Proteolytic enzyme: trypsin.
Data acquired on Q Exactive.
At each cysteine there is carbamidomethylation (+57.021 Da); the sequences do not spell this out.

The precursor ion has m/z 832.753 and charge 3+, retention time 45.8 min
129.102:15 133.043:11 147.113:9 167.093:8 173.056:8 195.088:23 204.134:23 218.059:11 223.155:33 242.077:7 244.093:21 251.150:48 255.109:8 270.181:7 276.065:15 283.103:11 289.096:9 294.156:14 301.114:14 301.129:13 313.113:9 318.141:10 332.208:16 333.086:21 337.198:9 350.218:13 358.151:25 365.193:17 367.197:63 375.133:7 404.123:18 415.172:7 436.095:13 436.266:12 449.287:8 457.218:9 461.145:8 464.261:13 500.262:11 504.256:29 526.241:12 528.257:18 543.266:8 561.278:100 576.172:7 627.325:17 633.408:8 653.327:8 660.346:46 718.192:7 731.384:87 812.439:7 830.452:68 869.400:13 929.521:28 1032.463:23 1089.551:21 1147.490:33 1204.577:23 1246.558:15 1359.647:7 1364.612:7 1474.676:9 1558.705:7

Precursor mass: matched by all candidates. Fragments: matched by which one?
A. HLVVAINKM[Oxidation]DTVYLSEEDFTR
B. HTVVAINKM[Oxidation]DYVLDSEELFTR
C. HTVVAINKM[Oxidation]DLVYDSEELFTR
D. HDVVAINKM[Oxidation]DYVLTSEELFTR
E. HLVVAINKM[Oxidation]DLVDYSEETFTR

Candidate E. Matches (b and y ions) = 6 for A, 0 for B, 0 for C, 0 for D and 11 for E.

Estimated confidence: 99%
What each peak is:
223.155	a2
251.150	b2
332.208	b3-H2O
350.218	b3
449.287	b4
633.408	b6
653.327	y5
869.400	y7
1032.463	y8
1147.490	y9
1246.558	y10
1359.647	y11
1474.676	y12